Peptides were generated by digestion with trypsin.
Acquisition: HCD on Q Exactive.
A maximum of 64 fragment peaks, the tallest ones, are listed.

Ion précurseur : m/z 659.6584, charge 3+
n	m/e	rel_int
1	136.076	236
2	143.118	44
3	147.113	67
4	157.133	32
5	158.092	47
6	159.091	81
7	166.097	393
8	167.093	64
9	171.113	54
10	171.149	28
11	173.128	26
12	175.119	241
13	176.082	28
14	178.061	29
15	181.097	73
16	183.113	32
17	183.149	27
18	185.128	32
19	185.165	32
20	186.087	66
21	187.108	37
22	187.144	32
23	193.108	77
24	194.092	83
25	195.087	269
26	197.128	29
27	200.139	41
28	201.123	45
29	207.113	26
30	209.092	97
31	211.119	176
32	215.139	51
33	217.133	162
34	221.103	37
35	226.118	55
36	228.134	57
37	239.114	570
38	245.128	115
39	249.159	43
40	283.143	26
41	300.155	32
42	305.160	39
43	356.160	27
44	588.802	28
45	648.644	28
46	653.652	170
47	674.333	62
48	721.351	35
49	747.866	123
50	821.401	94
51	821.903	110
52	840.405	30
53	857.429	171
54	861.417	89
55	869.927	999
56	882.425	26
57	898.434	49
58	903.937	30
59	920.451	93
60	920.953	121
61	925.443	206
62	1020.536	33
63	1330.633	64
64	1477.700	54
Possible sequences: {"HTPFFGNYRPQFYFR": 0.99}
PTMs: none
Calculated mass: 1975.9482 Da
Error: +2.6 ppm
Bond coverage: 8 of 14
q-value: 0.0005
Order not fixed by the main ion series: G6-N7, Y8-R9, P10-F14
Marked peaks: y13++ 869.927 | b2 239.114 | y1 175.119 | immonium Y 136.076 | a2 211.119 | y6 857.429 | parent-H2O+++ 653.652 | PF-CO internal 217.133 | y11++ 747.866 | y14++ isotope 920.953 | PF internal 245.128 | y12++ isotope 821.903 | y12++ 821.401 | y14++ 920.451 | y13-NH3++ 861.417 | y10-NH3 1330.633 | y10++ 674.333 | PQ internal 226.118 | y11-NH3 1477.700 | y1-NH3 158.092 | y2-NH3 305.160 | b2-H2O 221.103 | y6-NH3 840.405 | y8++ 588.802